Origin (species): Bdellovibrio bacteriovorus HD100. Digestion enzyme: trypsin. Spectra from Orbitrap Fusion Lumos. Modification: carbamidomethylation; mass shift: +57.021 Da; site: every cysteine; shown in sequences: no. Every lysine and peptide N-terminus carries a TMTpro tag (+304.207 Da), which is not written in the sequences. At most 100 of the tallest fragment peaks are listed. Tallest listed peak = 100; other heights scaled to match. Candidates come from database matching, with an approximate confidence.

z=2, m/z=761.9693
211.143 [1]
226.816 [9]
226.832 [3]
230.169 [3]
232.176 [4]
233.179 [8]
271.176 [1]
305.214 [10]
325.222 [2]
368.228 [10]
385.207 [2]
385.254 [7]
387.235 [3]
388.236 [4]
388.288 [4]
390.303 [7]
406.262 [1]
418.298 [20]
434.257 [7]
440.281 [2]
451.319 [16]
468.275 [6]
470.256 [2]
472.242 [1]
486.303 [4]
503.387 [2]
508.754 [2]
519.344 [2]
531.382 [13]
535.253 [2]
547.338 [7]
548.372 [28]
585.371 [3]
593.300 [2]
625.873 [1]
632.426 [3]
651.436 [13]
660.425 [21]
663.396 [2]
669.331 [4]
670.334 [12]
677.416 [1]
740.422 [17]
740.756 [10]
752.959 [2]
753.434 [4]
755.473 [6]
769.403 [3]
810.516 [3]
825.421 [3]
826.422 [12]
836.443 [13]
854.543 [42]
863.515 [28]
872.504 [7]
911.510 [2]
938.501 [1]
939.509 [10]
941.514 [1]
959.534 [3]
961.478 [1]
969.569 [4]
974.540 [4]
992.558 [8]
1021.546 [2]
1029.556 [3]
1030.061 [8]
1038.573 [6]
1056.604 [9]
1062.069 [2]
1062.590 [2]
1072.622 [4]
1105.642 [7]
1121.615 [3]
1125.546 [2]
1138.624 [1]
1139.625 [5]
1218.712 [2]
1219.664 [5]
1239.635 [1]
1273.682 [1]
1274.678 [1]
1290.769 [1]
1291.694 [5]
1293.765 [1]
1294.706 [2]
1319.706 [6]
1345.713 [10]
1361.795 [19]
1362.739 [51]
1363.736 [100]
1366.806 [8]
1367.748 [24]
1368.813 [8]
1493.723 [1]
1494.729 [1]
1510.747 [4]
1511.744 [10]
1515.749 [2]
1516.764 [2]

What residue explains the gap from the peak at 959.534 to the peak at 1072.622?
A gap of 113.088 fits leucine or isoleucine (L/I), residue mass 113.084.

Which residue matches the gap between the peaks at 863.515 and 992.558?
Peak-to-peak difference 129.043; matches glutamate (E), residue mass 129.043.

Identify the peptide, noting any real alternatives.
LIEPDSLK, probable, 90% / IIEPDSLK, unlikely, 5%

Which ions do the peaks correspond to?
305.214 whole tag, 390.303 a1, 418.298 b1, 451.319 y1, 503.387 a2, 531.382 b2, 632.426 a3, 651.436 y3, 660.425 b3, 752.959 precursor-18(2+), 863.515 y5, 872.504 b5, 959.534 b6, 974.540 y6-18, 992.558 y6, 1072.622 b7, 1105.642 y7
Likely also present: YSDVGLVTPLR (2+), giving 385.254 y3, 486.303 y4, 585.371 y5, 670.334 b3, 755.473 y7, 769.403 b4, 826.422 b5, 854.543 y8, 939.509 b6, 969.569 y9, 1038.573 b7, 1056.604 y10, 1139.625 b8